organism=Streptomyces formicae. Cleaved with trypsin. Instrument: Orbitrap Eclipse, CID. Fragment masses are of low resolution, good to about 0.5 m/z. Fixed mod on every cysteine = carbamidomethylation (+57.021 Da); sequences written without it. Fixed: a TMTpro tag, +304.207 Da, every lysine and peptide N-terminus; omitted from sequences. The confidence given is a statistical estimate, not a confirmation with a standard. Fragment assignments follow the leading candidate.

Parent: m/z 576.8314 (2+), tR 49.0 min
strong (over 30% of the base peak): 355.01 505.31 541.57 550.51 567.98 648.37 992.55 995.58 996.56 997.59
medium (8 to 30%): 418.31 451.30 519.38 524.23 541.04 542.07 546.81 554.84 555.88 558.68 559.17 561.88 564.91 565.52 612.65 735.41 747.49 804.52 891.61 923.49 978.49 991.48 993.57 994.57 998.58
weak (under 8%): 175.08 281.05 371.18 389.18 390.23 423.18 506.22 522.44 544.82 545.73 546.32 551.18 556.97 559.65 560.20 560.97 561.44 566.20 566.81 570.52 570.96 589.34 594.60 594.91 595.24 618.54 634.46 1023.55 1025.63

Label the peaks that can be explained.
175.08 -> y1 | 505.31 -> y5 | 634.46 -> y6 | 735.41 -> y7 | 418.31 -> b1 | 519.38 -> b2 | 648.37 -> b3 | 747.49 -> b4 | 804.52 -> b5 | 891.61 -> b6 | 978.49 -> b7 | 389.18 -> y4-NH3 | 567.98 -> p-H2O 2+ | 506.22 -> y5 isotope

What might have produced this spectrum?
LTEVGSSR
Confidence: confident, 99%

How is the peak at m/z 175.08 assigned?
The identity of the m/z 175.08 peak is y1: the last residue (R), charge 1+.

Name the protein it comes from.
beta-N-acetylhexosaminidase (KY5_3101c, A0A291Q8U4), residues 191 to 198.

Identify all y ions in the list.
y1, y5, y6 and y7.